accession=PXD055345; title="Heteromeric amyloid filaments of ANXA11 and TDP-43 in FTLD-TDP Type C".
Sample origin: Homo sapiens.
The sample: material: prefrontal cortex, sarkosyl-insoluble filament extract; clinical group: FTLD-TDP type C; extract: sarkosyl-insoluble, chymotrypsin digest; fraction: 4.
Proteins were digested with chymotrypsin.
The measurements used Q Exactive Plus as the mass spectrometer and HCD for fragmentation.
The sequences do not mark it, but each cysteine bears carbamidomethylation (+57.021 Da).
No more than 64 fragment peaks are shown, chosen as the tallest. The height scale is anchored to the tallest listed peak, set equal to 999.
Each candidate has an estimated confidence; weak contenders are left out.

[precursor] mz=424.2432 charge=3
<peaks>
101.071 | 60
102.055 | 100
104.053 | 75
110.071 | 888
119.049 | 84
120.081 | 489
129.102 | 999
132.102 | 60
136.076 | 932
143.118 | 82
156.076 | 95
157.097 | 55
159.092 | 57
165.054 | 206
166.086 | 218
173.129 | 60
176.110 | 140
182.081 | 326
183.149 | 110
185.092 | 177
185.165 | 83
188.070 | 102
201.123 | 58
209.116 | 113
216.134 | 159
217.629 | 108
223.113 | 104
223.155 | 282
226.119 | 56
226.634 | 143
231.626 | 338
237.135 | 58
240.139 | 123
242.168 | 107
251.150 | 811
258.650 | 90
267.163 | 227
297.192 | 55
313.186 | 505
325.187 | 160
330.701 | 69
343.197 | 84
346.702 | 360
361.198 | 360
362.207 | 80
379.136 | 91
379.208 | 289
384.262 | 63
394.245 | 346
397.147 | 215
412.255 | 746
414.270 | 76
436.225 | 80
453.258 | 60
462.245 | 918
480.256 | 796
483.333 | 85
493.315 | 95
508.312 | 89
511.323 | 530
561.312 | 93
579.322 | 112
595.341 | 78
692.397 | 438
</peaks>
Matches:
#1 HLQTVPSKVVY - firm, 99%
PTMs: none
Elemental formula: C59H95N15O16
Precursor error: -0.3 ppm
Share of listed intensity explained: 66%
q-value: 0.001
Measured neutral mass: 1269.708 Da
Residues the ladder does not order: H1-L2, K8-V10
Fragment assignments:
imm. Q 101.071
imm. H 110.071
imm. Y 136.076
internal PS-CO 157.097
internal TV-CO 173.129
y1 182.081
internal PS 185.092
internal TV 201.123
internal SK 216.134
a2 223.155
b4-H2O²⁺ 231.626
b2 251.150
internal PSK 313.186
internal LQT-H2O 325.187
internal LQT 343.197
y6²⁺ 346.702
b3-H2O 361.198
y3-H2O 362.207
b3 379.208
internal VPSK 412.255
internal SKVV 414.270
b4-H2O 462.245
b4 480.256
y4 508.312
internal PSKVV 511.323
b5-H2O 561.312
b5 579.322
y5 595.341
y6 692.397